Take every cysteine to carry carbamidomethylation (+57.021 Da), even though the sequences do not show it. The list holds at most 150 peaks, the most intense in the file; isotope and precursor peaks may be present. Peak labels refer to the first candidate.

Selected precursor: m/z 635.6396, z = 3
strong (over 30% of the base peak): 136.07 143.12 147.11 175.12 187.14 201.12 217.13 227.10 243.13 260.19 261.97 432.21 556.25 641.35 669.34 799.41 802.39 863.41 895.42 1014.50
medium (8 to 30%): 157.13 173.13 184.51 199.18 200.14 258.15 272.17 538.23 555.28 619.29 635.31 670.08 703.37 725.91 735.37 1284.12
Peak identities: y1 +R (175.12) | y2 +P (272.17) | y5 +AM[Oxidation]E (619.29) | y7 +PF (863.41) | y7²⁺ (432.21) | b5 (556.25) | b6 +I (669.34) | b8 +PE (895.42) | y5-CH4SO (555.28) | y7-CH4SO (799.41)
Candidate: HGFVDIPEFPFAM[Oxidation]EPR (prob. 0.90)
PTMs: oxidation on M13 | Elemental formula: C89H125N21O24S | Monoisotopic mass: 1903.8927 Da | Residues the ladder does not order: H1-D5, P7-E8, P10-F11, A12-E14

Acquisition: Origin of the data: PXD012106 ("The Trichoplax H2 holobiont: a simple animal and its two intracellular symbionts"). Origin (species): Trichoplax sp. H2. Experimental condition: material: whole animals. Enzyme: trypsin. The instrument in this experiment was Q Exactive; ions were fragmented by HCD.